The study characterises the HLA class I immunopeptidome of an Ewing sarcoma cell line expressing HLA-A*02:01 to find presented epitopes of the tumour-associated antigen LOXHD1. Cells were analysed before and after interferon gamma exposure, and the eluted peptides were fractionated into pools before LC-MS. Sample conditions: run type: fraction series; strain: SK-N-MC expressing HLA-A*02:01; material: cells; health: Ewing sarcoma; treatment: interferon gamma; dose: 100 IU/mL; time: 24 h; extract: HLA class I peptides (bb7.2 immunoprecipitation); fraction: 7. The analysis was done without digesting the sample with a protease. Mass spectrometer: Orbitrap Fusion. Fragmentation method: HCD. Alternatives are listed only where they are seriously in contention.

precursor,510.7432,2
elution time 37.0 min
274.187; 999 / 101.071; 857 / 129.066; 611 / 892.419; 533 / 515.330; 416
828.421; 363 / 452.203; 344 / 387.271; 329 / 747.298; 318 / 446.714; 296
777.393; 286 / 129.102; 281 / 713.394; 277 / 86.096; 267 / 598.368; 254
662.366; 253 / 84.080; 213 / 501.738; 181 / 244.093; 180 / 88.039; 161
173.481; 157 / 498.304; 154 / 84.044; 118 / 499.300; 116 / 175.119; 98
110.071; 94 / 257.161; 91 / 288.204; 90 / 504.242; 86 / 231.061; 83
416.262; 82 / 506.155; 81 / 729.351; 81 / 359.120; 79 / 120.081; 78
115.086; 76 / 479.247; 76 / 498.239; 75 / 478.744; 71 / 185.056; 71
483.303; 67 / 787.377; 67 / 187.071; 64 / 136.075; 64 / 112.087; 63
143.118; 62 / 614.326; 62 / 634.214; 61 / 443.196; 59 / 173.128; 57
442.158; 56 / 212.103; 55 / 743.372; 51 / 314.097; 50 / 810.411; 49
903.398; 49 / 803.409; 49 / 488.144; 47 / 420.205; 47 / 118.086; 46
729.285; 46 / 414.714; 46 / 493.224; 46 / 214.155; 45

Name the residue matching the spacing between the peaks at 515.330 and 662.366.
The gap comes to 147.036. The residue that fits is methionine (M) with oxidation, residue mass 147.035.

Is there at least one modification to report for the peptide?
Yep: oxidation on M5.

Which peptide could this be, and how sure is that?
GADDM[Oxidation]QIRV
Confidence: high

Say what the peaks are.
imm Q-NH3 84.04; imm L/I 86.10; imm D 88.04; a2 101.07; imm R-NH3 112.09; y1 118.09; b2 129.07; AD internal 187.07; DD internal 231.06; b3 244.09; y2-NH3 257.16; y2 274.19; b4 359.12; y3 387.27; y7-CH4SO++ 414.71; b5-CH4SO 442.16; b8-H2O++ 443.20; y7++ 446.71; b8++ 452.20; prec-CH4SO++ 478.74; prec-CH4SO++ isotope 479.25; b5-H2O 488.14; y4-NH3 498.30; prec-H2O++ 501.74; b5 506.16; y4 515.33; y5-CH4SO 598.37; b6 634.21; y5 662.37; y6-CH4SO 713.39; b7-H2O 729.29; b7 747.30; y6 777.39; y7-CH4SO 828.42; y7 892.42; b8 903.40

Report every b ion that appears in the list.
b2, b3, b4, b5, b6, b7 and b8.

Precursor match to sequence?
The expected m/z is 510.7426, making the error +1.2 ppm.

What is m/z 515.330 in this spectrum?
Assignment for m/z 515.330: y4, i.e. the last 4 residues (QIRV), charge 1+.

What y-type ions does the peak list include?
y1, y2, y3, y4, y5, y6 and y7.